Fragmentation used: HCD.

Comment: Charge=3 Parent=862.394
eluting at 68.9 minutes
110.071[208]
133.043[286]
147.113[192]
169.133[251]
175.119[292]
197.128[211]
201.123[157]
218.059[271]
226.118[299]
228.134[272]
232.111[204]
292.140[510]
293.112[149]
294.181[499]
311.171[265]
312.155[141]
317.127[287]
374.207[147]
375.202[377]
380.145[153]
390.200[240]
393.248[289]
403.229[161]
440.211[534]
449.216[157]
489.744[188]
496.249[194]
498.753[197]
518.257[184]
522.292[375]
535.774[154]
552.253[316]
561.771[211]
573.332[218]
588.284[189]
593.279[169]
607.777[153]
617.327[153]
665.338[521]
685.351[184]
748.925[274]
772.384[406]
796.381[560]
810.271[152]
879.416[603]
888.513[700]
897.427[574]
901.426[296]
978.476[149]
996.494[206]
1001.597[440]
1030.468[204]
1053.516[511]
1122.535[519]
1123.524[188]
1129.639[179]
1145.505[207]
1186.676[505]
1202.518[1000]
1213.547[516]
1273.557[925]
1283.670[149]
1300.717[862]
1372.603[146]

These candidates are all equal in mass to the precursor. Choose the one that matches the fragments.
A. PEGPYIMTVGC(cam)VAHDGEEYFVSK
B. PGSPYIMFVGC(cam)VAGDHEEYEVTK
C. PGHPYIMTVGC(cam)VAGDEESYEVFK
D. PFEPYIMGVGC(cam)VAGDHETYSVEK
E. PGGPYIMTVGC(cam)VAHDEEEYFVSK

C. Match counts for b and y ions: 3 for A, 3 for B, 22 for C, 1 for D and 5 for E.

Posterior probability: 99%
Fragment ions: 110.071 -> imm H, 133.043 -> imm C(cam), 147.113 -> y1+, 197.128 -> y3++, 201.123 -> TV internal, 218.059 -> GC(cam) internal, 228.134 -> VAG internal, 292.140 -> b3+, 293.112 -> YE internal, 294.181 -> y2+, 317.127 -> VGC(cam) internal, 374.207 -> PYI internal, 380.145 -> ESY internal, 393.248 -> y3+, 440.211 -> b8-H2O++, 449.216 -> b8++, 489.744 -> b9-H2O++, 498.753 -> b9++, 518.257 -> b10-H2O++, 522.292 -> y4+, 552.253 -> b5+, 665.338 -> b6+, 685.351 -> y5+, 772.384 -> y6+, 796.381 -> b7+, 879.416 -> b8-H2O+, 897.427 -> b8+, 901.426 -> y7+, 978.476 -> b9-H2O+, 996.494 -> b9+, 1030.468 -> y8+, 1053.516 -> b10+, 1145.505 -> y9+, 1202.518 -> y10+, 1213.547 -> b11+, 1273.557 -> y11+